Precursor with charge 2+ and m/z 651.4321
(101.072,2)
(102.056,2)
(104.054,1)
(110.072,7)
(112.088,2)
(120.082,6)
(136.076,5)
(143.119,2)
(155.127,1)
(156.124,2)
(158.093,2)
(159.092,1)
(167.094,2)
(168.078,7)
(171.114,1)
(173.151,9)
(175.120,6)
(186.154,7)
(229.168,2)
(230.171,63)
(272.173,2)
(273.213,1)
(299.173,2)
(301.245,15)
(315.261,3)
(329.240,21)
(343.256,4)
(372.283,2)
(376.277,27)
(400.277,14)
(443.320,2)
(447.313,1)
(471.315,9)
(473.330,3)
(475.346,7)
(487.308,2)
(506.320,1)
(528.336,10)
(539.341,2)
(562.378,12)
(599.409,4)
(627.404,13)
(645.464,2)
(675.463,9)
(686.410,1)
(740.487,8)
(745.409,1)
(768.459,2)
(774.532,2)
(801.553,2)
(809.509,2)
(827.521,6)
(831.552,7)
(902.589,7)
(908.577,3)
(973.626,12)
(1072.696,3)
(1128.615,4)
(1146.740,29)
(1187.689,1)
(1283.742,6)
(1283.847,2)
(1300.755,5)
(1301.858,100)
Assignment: (+229.16)-VAAGVLSVK(+229.16)
Probability: 0.99
Mods: a TMT 6/10/11-plex tag on the N-terminus and a TMT 6/10/11-plex tag on K9
Calculated monoisotopic mass: 1300.8484 Da
Intensity explained: 71%
Taxon: Cupriavidus necator
Observed mass: 1300.850 Da
Fragment annotation: 376.277 (y1+), 475.346 (y2+), 562.378 (y3+), 675.463 (y4+), 774.532 (y5+), 831.552 (y6+), 902.589 (y7+), 973.626 (y8+), 329.240 (b1+), 400.277 (b2+), 471.315 (b3+), 528.336 (b4+), 627.404 (b5+), 740.487 (b6+), 827.521 (b7+), 809.509 (b7-H2O+), 908.577 (b8-H2O+), 301.245 (a1+), 372.283 (a2+), 443.320 (a3+), 599.409 (a5+), 1301.858 (precursor+), 299.173 (internal-AAGV), 230.171 (cleaved tag)

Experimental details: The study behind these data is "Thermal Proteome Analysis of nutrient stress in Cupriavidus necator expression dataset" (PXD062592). The analysed material came from Cupriavidus necator H16. Sample details: strain: H16; material: cells. The sample was digested using trypsin. Spectrometer: Q Exactive. The software merged each recognised isotope cluster into one peak at charge 1.